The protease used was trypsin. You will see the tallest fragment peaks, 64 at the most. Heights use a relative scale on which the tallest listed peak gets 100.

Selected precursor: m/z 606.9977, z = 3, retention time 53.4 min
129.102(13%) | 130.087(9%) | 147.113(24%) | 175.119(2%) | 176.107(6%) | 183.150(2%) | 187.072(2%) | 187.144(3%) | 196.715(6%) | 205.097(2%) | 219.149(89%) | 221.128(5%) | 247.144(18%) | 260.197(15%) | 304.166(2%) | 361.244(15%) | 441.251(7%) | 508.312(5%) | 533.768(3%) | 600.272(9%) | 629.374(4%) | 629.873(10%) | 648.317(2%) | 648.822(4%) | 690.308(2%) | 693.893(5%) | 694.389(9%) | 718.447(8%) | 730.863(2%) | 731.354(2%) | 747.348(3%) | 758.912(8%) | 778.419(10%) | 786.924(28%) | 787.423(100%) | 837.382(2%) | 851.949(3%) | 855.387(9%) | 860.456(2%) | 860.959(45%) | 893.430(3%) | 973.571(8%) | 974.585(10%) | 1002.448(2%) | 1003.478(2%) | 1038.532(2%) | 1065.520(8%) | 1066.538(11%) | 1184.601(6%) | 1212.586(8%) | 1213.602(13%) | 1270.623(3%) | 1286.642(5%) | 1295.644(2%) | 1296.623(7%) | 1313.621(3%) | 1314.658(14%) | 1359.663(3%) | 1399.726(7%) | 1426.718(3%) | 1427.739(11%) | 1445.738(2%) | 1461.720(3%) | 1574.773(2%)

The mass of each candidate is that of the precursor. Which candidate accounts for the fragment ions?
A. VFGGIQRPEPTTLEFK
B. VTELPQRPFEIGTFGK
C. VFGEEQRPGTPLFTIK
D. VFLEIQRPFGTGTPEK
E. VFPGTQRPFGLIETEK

C = VFGEEQRPGTPLFTIK.

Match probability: 99%
Marked peaks:
a2: 219.15
y14++: 786.92
y1: 147.11
b2: 247.14
y3: 361.24
y2: 260.20
y1-H2O: 129.10
y1-NH3: 130.09
y9: 973.57
y6: 718.45
y4: 508.31
y12++: 693.89
y11++: 629.37
y15-NH3++: 851.95
y15++: 860.46
b3: 304.17
b6: 690.31